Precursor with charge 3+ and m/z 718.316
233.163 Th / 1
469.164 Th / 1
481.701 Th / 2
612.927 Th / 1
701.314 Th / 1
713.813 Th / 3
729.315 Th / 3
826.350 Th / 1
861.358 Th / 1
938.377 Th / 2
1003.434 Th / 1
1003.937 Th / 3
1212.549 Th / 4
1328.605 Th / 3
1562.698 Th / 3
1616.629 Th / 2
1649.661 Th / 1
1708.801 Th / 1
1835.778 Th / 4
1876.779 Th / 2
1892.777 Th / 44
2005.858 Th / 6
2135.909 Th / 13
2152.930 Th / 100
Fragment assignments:
481.701	y7^2+
1212.549	y9 +HL
861.358	y13^2+
1835.778	y14 +N
1892.777	y15 +G
2005.858	y16 +I
1003.434	y16^2+
729.315	b6
826.350	b7 +P
1328.605	b11
938.377	b15^2+
233.163	a2
701.314	a6
2152.930	precursor
469.164	internal GNC(cam)H
Interpretation: FIGNC(cam)HPDHLHC(cam)C(cam)INMK (very strong, 99%)
Chemical formula: C90H137N29O25S4; Theoretical neutral mass: 2151.9223 Da; Protein match: Beta-defensin 11 (Defb11, Q8R2I7); Position in protein: 55-71; Protein's organism: Mus musculus; Stretches of unproven order: C5-H6, H9-L10, C12-N15, M16-K17

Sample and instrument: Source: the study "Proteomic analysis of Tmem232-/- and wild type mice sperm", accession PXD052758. Sampled organism(s): Mus musculus. Sample conditions: material: sperm from caudal epididymis; time: 8 weeks old; multiplexed genotypes: Tmem232 knockout and wild type. Cleavage enzyme: trypsin. Source instrument: timsTOF Pro. Fragments with a clear isotope pattern were recalculated as singly charged ions.